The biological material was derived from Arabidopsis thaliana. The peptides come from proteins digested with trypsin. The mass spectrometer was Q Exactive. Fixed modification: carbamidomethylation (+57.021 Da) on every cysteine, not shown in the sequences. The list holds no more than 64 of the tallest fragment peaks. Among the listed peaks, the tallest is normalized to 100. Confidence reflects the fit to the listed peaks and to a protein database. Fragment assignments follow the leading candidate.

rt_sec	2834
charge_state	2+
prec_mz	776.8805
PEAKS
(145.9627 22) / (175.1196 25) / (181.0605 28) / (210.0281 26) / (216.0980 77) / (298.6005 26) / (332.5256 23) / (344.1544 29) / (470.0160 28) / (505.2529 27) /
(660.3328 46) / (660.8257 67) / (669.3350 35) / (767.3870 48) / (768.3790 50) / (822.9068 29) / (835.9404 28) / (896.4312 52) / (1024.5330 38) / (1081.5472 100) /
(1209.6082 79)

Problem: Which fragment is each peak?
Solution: [(175.1196, "y1"), (505.2529, "y4"), (767.3870, "y6"), (896.4312, "y7"), (1024.5330, "y8"), (1081.5472, "y9"), (1209.6082, "y11"), (669.3350, "y12++"), (216.0980, "b2"), (344.1544, "b3"), (660.3328, "y12-H2O++"), (660.8257, "y12-NH3++")]

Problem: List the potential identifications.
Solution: SQQGAGKEYVCVAR - very high, 99%

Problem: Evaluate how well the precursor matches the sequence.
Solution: With a calculated m/z of 776.8805, the error comes to 0.0 ppm.

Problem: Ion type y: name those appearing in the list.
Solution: y1, y4, y6, y7, y8, y9, y11 and y12.

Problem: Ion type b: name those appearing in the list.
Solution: b2 and b3.